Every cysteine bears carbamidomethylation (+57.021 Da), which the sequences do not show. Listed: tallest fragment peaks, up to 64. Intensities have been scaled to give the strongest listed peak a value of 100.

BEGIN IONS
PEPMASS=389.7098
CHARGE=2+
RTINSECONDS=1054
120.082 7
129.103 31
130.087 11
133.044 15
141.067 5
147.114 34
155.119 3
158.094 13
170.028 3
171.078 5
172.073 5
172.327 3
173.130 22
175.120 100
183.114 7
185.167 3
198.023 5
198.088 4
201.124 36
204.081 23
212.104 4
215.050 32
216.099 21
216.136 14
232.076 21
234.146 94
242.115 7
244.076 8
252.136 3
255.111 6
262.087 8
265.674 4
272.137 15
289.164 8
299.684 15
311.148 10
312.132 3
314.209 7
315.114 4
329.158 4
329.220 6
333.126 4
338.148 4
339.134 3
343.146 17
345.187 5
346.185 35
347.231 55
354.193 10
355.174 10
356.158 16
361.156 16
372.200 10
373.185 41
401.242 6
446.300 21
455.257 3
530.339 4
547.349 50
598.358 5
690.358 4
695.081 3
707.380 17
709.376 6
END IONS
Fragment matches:
mz,ion
147.114,y(1)
234.146,y(2)
347.231,y(3)
446.300,y(4)
547.349,y(5)
707.380,y(6)
354.193,y(6)++
232.076,b(2)
333.126,b(3)
129.103,y(1)-H2O
130.087,y(1)-NH3
216.136,y(2)-H2O
329.220,y(3)-H2O
690.358,y(6)-NH3
345.187,y(6)-H2O++
315.114,b(3)-H2O
204.081,a(2)
314.209,int. TVI
343.146,int. CTV-H2O
361.156,int. CTV
401.242,int. TVIS
133.044,imm C(cam)
Candidate: ACTVISK
ID confidence: 99%
Modifications: only the fixed ones | Monoisotopic mass: 777.4055 Da | Intensity explained: 48% | Backbone bonds with an ion: 6 of 6 | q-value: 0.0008 | Taxon: Trichoplusia ni | Order not shown by the fragments: none

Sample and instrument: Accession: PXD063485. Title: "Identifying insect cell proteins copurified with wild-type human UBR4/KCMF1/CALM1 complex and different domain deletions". Species: Trichoplusia ni. Conditions of this sample: strain: High Five cells; material: purified recombinant human UBR4/KCMF1/CALM1 complex with copurified insect proteins; extract: HisTrap affinity and size-exclusion purification. Digestion of the proteins employed trypsin. Peptides were fragmented with HCD and the spectra were recorded on Orbitrap Exploris 480.